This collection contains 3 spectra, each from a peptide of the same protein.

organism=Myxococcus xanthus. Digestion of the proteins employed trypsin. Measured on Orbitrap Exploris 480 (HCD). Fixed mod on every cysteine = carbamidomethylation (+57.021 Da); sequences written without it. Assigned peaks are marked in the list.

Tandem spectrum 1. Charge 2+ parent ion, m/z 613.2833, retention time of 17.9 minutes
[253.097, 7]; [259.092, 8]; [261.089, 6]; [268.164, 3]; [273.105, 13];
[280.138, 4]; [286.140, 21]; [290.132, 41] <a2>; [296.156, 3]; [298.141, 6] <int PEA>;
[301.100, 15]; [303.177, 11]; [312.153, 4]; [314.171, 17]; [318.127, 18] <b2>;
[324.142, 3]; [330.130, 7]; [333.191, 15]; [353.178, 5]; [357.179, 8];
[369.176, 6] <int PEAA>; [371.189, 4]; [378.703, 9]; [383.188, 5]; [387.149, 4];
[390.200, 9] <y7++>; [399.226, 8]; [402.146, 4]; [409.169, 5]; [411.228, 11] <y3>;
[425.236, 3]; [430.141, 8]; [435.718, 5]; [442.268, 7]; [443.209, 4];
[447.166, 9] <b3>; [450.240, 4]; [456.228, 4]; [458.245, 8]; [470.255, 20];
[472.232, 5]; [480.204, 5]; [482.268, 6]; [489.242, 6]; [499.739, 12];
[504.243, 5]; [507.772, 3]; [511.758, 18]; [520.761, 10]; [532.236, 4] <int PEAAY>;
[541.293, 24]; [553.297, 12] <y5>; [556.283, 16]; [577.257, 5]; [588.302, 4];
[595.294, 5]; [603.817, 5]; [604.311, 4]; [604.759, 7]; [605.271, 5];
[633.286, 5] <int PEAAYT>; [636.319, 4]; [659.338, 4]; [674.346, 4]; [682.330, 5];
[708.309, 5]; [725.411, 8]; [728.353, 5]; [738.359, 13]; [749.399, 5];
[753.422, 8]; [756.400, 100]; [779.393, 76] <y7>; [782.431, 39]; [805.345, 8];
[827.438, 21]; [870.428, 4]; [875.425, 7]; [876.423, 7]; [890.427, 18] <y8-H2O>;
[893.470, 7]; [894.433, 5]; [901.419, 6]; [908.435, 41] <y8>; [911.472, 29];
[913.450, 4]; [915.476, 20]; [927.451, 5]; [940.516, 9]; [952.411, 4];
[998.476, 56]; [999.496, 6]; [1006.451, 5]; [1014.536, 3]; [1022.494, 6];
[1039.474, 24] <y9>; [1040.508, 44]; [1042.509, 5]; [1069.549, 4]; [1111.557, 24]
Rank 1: WMEPEAAYTK
Est. probability: 99%

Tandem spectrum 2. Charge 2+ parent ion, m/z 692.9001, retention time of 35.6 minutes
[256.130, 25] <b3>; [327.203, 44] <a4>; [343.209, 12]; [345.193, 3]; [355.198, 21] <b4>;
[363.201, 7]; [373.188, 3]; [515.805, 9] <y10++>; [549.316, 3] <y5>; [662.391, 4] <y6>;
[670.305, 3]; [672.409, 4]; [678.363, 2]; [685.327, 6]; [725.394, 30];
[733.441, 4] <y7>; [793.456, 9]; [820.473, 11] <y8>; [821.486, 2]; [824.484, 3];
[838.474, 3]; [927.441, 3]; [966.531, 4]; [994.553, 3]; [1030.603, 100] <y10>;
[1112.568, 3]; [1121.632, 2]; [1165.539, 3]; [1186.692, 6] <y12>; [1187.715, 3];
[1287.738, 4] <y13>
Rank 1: PTGVPISALIFGGR
Est. probability: 99%

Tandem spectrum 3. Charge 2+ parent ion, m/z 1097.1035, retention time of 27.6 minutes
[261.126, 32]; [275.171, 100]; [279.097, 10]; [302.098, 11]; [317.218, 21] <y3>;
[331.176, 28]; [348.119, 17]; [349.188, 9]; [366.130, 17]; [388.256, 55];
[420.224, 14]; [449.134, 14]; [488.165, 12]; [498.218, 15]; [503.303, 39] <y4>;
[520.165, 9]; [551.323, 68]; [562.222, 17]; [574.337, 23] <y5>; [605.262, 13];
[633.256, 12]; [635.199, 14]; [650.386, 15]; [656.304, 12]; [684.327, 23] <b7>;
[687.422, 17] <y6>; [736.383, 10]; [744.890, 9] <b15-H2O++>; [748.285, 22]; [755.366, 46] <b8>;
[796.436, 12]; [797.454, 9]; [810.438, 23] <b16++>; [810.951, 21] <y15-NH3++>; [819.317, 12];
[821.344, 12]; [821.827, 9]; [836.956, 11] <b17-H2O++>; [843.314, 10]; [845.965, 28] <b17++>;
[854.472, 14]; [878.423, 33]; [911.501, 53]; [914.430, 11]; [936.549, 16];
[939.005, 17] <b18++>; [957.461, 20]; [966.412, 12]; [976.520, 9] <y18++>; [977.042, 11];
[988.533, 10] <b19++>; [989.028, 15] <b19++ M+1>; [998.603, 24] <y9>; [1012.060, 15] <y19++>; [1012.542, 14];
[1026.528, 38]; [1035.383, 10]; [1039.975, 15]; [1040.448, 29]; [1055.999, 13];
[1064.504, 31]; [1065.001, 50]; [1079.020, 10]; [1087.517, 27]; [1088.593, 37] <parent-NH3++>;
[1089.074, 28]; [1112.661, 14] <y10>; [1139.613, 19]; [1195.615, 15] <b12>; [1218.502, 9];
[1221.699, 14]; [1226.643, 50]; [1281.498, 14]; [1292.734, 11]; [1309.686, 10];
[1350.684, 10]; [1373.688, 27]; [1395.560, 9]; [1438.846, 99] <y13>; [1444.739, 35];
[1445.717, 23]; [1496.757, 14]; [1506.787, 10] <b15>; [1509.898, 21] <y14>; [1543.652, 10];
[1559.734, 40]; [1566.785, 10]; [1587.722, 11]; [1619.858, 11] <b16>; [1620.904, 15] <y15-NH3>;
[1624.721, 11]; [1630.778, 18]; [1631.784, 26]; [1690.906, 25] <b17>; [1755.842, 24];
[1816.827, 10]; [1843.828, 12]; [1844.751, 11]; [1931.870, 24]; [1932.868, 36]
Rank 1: VAAEGQQAPTKNPTLLAWVAK
Est. probability: 99%

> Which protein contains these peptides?
Phosphoenolpyruvate carboxykinase [GTP] (pckG, A0AAE6KWQ7).

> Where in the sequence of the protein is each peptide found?
VAAEGQQAPTKNPTLLAWVAK (6-26), WMEPEAAYTK (103-112), PTGVPISALIFGGR (398-411).

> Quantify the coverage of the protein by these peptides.
In residues: 45 of 597, or 8%.